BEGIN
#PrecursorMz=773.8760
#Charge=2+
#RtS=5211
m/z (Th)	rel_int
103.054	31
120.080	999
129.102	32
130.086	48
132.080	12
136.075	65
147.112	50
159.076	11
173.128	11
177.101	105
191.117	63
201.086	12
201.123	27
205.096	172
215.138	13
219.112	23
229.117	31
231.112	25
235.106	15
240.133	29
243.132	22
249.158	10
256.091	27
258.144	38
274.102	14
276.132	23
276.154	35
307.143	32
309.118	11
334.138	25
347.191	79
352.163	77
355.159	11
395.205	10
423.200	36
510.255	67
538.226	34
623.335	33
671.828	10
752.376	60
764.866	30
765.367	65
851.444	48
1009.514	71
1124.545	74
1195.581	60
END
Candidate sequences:
1) FGFADGTVELYAEK, 99%
PTMs: none | Elemental formula: C72H103N15O23 | Calculated mass: 1545.7351 Da | Precursor error: +1.5 ppm | Matched intensity: 92% | Cleavages seen: 11 of 13 | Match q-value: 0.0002 | Taxon: Brugia malayi
Peak labels:
| m/z | ion |
|---|---|
| 147.112 | y1 |
| 276.154 | y2 |
| 347.191 | y3 |
| 510.255 | y4 |
| 623.335 | y5 |
| 752.376 | y6 |
| 851.444 | y7 |
| 1009.514 | y9 |
| 1124.545 | y10 |
| 1195.581 | y11 |
| 671.828 | y12^2 |
| 205.096 | b2 |
| 352.163 | b3 |
| 423.200 | b4 |
| 538.226 | b5 |
| 129.102 | y1-H2O |
| 130.086 | y1-NH3 |
| 258.144 | y2-H2O |
| 177.101 | a2 |
| 395.205 | a4 |
| 764.866 | precursor-H2O^2 |
| 159.076 | int. GT |
| 173.128 | int. TV-CO |
| 191.117 | int. FA-CO |
| 201.086 | int. AE |
| 201.123 | int. TV |
| 215.138 | int. EL-CO |
| 219.112 | int. FA |
| 229.117 | int. VE |
| 235.106 | int. YA |
| 243.132 | int. EL |
| 256.091 | int. DGT-H2O |
| 274.102 | int. DGT |
| 276.132 | int. GFA |
| 334.138 | int. FAD |
| 120.080 | imm. F |
| 136.075 | imm. Y |

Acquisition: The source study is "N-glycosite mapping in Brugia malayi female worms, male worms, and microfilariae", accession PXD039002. Species: Brugia malayi. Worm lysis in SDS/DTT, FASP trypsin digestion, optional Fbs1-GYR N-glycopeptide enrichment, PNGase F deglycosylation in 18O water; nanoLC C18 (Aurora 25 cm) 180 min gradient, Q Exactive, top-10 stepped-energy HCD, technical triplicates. Sample conditions: material: whole worms; time: adult female; treatment: PNGase F deglycosylation in 18O water; extract: total tryptic peptides (no enrichment). The digest was prepared with trypsin. Instrument used: Q Exactive. Fragmentation used: HCD.